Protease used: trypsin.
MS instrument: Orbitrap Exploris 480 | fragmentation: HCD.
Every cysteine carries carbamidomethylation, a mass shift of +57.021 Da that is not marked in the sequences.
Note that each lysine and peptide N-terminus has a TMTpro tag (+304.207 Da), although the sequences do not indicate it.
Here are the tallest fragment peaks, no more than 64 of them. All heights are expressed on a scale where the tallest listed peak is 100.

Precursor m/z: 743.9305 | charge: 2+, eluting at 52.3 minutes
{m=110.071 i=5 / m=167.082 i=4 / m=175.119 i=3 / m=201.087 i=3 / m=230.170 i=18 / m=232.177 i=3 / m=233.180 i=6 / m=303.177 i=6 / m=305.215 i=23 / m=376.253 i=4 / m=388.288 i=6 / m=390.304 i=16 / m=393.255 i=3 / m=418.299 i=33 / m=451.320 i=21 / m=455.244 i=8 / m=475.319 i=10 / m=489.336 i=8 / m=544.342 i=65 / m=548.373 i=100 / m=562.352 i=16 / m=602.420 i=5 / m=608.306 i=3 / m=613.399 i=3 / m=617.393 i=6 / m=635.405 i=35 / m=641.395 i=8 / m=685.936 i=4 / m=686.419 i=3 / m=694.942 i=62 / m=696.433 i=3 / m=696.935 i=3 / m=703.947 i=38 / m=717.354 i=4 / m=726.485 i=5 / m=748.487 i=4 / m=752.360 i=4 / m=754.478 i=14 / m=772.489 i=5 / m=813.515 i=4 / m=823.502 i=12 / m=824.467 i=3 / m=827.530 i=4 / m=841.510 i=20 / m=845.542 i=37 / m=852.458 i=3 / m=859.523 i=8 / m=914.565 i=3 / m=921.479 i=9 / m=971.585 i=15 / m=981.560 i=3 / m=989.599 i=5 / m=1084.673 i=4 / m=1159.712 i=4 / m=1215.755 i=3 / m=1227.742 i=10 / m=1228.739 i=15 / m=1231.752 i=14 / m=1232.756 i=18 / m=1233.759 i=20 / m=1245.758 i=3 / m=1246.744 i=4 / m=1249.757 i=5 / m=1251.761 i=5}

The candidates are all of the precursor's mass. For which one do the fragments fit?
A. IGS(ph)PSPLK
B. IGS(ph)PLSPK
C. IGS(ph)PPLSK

IGS(ph)PLSPK, choice B.

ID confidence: 99%
Ion assignments:
y(2) 548.373
b(3)-H3PO4 544.342
parent-H3PO4++ 694.942
y(5) 845.542
y(3) 635.405
b(1) 418.299
cleaved tag 305.215
y(1) 451.320
b(6)-H3PO4 841.510
a(1) 390.304
y(7)-H3PO4 971.585
b(5)-H3PO4 754.478
b(2) 475.319
b(6)-H2O 921.479
b(4)-H3PO4 641.395
y(3)-H2O 617.393
y(4) 748.487
y(5)-H2O 827.530
b(5) 852.458
y(6)-H3PO4 914.565